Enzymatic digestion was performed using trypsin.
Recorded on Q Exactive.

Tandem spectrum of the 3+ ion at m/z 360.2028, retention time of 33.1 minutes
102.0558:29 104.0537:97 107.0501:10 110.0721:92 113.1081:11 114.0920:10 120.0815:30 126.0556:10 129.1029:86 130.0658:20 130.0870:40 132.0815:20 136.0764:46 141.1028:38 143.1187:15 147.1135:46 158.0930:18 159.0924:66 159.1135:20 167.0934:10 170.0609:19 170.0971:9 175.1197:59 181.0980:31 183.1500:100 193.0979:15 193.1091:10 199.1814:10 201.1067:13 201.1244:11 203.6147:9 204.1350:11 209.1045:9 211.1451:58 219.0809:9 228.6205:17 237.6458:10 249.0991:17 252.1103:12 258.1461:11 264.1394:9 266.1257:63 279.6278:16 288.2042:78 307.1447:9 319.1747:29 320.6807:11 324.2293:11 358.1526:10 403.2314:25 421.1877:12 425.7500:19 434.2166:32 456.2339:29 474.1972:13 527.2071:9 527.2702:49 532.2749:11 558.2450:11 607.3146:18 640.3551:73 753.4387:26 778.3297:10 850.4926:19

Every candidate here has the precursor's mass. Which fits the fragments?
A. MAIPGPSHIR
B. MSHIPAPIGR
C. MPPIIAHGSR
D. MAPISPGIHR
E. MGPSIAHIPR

MPPIIAHGSR, listed as C. Matched ions (b and y): 2 for A, 2 for B, 11 for C, 1 for D and 1 for E.

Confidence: very high
Ion assignments:
104.0537  immonium M
110.0721  immonium H
640.3551  y6
266.1257  AHG internal
175.1197  y1
527.2702  y5
456.2339  y4
319.1747  y3
753.4387  y7
850.4926  y8
425.7500  y8(2+)
158.0930  y1-NH3
228.6205  y4(2+)
201.1067  a2
324.2293  PII internal
320.6807  y6(2+)
264.1394  y5(2+)